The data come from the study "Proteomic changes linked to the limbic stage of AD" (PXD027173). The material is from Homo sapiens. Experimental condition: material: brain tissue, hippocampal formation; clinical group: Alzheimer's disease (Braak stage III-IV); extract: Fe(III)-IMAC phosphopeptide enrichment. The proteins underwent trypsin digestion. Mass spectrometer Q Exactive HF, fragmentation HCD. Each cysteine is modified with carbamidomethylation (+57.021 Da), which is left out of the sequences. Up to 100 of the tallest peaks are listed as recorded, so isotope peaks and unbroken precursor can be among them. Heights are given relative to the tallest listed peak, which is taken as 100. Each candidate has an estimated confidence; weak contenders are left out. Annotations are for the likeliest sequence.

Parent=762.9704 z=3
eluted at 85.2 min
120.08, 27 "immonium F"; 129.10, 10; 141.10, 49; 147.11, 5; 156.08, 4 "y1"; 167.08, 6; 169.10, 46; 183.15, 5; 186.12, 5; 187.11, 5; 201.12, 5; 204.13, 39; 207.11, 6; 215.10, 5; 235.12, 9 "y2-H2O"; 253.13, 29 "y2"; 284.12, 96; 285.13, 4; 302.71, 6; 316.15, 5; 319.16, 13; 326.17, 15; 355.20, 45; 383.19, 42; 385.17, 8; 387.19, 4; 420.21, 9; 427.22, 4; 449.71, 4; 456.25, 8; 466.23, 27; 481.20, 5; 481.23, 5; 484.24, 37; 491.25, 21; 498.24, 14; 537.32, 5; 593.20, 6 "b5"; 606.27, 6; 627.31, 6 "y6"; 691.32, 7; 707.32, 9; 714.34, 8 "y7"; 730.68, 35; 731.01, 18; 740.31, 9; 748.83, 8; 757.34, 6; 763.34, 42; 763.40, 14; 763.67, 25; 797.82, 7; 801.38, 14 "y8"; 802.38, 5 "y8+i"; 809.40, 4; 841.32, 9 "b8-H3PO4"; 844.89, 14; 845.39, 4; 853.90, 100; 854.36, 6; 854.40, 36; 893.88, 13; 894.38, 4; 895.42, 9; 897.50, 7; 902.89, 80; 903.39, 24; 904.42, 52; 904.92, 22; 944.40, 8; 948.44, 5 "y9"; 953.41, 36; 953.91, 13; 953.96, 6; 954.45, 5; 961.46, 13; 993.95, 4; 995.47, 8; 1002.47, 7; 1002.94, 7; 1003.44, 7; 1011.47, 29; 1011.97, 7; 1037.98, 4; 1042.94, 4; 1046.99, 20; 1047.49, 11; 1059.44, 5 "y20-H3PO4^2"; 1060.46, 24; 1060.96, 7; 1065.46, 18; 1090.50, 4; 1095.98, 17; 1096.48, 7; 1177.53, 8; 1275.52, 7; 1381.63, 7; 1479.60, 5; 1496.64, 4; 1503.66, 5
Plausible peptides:
* AES[Phospho]PQADCPSESFSSSSSLPH | 98%
PTMs: phosphorylation on S3; Chemical formula: C90H136N25O41PS; Calculated mass: 2285.8784 Da; Mass error: +4.8 ppm; From protein: Ankyrin-2 (ANK2, Q01484); Termini: one end was not made by the enzyme